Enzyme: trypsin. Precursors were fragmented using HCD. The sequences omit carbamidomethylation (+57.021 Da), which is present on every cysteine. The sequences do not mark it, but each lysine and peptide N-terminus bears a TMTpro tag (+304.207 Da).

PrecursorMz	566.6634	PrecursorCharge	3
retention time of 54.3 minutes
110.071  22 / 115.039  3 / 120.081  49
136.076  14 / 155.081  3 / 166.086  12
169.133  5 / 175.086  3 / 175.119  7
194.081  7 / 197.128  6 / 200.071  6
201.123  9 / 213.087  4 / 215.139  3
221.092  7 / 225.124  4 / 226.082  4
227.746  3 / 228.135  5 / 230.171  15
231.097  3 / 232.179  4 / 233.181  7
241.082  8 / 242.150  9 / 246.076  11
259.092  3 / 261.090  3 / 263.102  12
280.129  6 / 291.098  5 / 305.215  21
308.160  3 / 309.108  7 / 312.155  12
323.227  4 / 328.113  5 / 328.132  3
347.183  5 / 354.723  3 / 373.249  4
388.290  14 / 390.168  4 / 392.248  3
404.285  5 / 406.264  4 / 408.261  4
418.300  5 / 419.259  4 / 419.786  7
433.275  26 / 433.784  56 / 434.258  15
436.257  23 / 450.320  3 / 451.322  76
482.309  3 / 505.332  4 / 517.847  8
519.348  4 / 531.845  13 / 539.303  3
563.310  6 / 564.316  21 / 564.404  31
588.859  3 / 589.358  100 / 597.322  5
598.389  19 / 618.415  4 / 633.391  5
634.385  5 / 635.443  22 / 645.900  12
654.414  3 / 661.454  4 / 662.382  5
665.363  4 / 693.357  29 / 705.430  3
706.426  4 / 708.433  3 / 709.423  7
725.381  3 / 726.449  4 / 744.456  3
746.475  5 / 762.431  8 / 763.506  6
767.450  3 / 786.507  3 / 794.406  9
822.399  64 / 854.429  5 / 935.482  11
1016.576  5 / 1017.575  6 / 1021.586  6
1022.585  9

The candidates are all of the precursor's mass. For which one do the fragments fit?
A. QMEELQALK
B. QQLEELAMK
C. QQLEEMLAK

A fits best. Matched ions (b and y): 9 for A, 2 for B and 3 for C.

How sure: 99%
Fragment assignments:
y1: 451.322
b4: 822.399
y2: 564.404
b3: 693.357
b1: 433.275
y3: 635.443
b2: 564.316
whole tag: 305.215
b5: 935.482
a4: 794.406
y4: 763.506
y4-NH3: 746.475
y3-NH3: 618.415
a3: 665.363